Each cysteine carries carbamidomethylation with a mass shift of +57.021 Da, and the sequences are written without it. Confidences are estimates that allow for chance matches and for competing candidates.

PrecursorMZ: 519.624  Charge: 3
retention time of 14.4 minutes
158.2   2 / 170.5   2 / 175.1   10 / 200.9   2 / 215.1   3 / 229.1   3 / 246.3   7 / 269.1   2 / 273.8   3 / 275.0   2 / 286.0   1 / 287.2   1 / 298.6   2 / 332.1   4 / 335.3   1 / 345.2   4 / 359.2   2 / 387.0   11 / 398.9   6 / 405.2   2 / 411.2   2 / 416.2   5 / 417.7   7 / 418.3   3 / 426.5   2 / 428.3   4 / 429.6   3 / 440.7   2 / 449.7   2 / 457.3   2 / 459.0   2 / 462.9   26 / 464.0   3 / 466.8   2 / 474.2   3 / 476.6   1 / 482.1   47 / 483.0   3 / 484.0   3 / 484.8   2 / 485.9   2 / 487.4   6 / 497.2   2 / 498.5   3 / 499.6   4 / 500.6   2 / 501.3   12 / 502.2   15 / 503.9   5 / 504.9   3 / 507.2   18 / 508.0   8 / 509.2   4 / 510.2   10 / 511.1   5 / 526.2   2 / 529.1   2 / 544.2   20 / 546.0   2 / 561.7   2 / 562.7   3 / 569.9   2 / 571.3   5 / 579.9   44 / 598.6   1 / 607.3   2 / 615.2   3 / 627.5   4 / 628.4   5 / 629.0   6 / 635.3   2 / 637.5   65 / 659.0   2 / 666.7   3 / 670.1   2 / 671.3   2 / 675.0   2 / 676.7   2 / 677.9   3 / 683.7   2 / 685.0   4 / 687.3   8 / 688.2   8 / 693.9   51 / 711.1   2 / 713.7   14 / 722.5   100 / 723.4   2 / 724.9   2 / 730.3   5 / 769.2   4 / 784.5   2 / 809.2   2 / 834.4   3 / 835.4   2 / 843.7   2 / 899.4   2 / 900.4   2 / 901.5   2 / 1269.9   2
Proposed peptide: LGIDTRKNDQQIR
Chance of being right: 0.99
Elemental formula: C64H113N23O22
Explained intensity: 59%
Neutral mass: 1555.850 Da
Order not shown by the fragments: T5-R6, K7-N8, Q11-I12
Peaks accounted for:
- y(1), 175.1
- y(3), 416.2
- y(4), 544.2
- y(7), 901.5
- y(9) 2+, 579.9
- y(10) 2+, 637.5
- y(11) 2+, 693.9
- y(11) 3+, 462.9
- y(12) 2+, 722.5
- y(12) 3+, 482.1
- b(8) 2+, 449.7
- b(9) 2+, 507.2
- y(9) 3+ or y(6) 2+, 387.0
- y(12)-H2O 2+ or y(12)-NH3 2+, 713.7

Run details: The sample derives from Trichococcus patagoniensis. Enzyme: trypsin. MS instrument: LTQ Orbitrap | fragmentation: CID. Fragments were measured at unit resolution, so match them within 0.5 m/z.